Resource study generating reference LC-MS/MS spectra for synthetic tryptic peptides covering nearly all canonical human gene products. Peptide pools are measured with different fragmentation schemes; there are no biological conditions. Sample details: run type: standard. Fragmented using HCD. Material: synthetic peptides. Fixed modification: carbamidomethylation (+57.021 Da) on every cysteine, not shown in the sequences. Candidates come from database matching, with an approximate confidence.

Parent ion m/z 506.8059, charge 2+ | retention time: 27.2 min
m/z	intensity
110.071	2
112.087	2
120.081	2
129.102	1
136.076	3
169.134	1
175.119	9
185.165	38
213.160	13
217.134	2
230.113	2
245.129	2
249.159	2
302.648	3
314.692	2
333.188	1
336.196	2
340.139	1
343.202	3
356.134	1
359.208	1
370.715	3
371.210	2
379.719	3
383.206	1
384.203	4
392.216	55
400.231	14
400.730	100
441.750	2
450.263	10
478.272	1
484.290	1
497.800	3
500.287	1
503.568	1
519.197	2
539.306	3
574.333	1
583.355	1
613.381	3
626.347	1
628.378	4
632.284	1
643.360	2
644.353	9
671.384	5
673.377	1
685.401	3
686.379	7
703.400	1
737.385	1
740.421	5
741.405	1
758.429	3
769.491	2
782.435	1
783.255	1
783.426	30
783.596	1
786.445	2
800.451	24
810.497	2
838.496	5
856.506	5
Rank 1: LVPFRPAGR, probability 99%
Molecular formula: C47H77N15O10; Precursor mass error: -0.5 ppm; Intensity explained: 78%; Bond coverage: 5 of 8; Measured neutral mass: 1011.597 Da; Order not fixed by the main ion series: F4-R5, P6-G8
Peak annotations: 112.087 (imm R-17), 120.081 (imm F), 175.119 (y1), 185.165 (a2), 213.160 (b2), 217.134 (internal PF-28), 245.129 (internal PF), 383.206 (y4-17), 392.216 (y7-17(2+)), 400.231 (y4), 400.730 (y7(2+)), 441.750 (y8-17(2+)), 450.263 (y8(2+)), 497.800 (precursor-18(2+)), 539.306 (y5-17), 613.381 (b5), 686.379 (y6-17), 703.400 (y6), 783.426 (y7-17), 800.451 (y7), 810.497 (a8), 838.496 (b8)